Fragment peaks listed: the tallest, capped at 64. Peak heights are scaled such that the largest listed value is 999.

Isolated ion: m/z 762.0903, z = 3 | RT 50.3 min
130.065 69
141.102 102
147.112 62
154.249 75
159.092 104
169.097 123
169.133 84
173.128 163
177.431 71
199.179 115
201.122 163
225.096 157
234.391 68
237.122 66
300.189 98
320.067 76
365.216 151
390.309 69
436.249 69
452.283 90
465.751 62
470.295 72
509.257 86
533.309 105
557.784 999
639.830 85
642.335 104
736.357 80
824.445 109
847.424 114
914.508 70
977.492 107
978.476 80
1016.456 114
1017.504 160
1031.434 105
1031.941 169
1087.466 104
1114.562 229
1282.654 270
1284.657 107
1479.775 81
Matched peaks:
m/z 1017.504: y9
m/z 509.257: y9^2+
m/z 1114.562: y10 +P
m/z 557.784: y10^2+
m/z 1282.654: y12 +PA
m/z 201.122: b2 +TV
m/z 300.189: b3 +V
m/z 470.295: b5 +VA
m/z 237.122: y4-18^2+
m/z 452.283: b5-18
m/z 173.128: a2
m/z 141.102: internal AP-28
m/z 169.097: internal AP
m/z 365.216: internal PAPV
m/z 533.309: internal PAPAPV
Peptide matches:
* TVVVAPAPAPVPAPPIANMTSQR 0.90
Chemical formula: C102H170N28O29S; Calculated mass: 2283.2409 Da; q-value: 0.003; From protein: Kinesin-like protein (KLP-7, Q8MYB5); Protein positions: 240-262; Measured neutral mass: 2283.249 Da; Residues whose order the peaks leave open: T1-V2, V4-A5, P6-V11, P12-A13, P15-R23

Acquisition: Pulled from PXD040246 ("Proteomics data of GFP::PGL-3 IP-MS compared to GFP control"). Source organism: Caenorhabditis elegans. Sample conditions: material: embryos; treatment: heat stress (26 °C); extract: GFP-Trap immunoprecipitation. Proteins were subjected to digestion with trypsin. Which instrument and fragmentation? Orbitrap Exploris 480 and HCD.